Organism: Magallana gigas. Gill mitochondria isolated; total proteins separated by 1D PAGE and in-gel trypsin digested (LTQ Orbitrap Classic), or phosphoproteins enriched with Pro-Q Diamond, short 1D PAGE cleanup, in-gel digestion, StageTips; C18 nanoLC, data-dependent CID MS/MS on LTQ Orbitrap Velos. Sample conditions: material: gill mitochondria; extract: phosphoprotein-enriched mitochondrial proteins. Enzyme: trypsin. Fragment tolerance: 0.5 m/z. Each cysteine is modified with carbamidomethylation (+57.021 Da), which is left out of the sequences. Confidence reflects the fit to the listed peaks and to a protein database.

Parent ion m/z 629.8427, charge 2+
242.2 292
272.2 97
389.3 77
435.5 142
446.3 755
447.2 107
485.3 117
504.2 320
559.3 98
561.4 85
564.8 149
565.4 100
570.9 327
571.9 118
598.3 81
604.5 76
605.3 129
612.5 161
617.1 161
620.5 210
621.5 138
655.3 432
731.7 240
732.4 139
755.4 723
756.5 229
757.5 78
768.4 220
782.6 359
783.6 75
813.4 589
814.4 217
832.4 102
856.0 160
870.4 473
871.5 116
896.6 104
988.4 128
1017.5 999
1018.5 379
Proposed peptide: IQFDPVLPSSR
Conf.: 0.99
PTMs: none
Formula: C57H91N15O17
Calculated mass: 1257.6717 Da
Backbone bonds with an ion: 5 of 10
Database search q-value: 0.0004
Residues the ladder does not order: I1-Q2, P5-V6, P8-R11
Annotated peaks: {"y9": 1017.5, "y4": 446.3, "y7": 755.4, "b7": 813.4, "y8": 870.4, "y9 isotope": 1018.5, "b4": 504.2, "b2": 242.2, "y7 isotope": 756.5, "b7 isotope": 814.4, "y8 isotope": 871.5, "y4 isotope": 447.2, "y5": 559.3, "b3": 389.3}